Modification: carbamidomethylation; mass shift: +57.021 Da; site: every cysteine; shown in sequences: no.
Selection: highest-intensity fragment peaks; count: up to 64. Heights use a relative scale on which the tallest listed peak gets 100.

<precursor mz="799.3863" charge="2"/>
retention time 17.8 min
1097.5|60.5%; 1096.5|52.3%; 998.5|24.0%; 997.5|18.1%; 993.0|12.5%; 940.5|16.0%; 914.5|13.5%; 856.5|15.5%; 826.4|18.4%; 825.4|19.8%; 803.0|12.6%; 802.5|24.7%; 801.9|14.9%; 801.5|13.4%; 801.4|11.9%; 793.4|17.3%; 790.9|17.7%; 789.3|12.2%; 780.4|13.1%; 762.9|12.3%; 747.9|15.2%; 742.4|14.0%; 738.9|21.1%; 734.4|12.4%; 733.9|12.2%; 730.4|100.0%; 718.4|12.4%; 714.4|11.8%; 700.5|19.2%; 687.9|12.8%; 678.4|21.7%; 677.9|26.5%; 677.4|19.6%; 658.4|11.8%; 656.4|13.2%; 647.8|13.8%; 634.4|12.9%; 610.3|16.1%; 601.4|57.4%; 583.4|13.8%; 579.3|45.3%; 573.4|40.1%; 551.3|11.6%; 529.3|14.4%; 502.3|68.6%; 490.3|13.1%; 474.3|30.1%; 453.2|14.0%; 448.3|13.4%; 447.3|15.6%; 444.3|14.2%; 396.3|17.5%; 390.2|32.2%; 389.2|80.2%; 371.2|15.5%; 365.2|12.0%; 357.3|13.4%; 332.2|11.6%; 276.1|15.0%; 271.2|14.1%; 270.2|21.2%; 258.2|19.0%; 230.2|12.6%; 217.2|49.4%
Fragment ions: y3 = 447.3 | y4 = 610.3 | y7 = 825.4 | y8 = 940.5 | y9 = 997.5 | y10 = 1096.5 | y13(2+) = 677.4 | y14(2+) = 733.9 | b3 = 332.2 | b4 = 389.2 | b5 = 502.3 | b6 = 601.4 | b7 = 658.4 | b4-18 = 371.2 | b6-18 = 583.4 | a2 = 217.2 | a5 = 474.3 | a6 = 573.4 | a9 = 802.5
Best candidate: MISGIVGDGSAYNWK
ID confidence: very high, 99%
Not ruled out: nothing close
PTMs: none; Molecular formula: C71H108N18O22S; Share of listed intensity explained: 40%; Bonds covered: 10 of 14; Neutral mass: 1596.758 Da; Stretches of unproven order: G9-A11, N13-K15

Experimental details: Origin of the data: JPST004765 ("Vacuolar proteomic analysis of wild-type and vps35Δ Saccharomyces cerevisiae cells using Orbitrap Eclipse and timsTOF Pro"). This sample is of Saccharomyces cerevisiae origin. Experimental condition: strain: BY4741; material: isolated vacuoles; genotype: vps35 deletion; time: stationary phase. Cleavage enzyme: trypsin. Fragment tolerance: 0.5 m/z.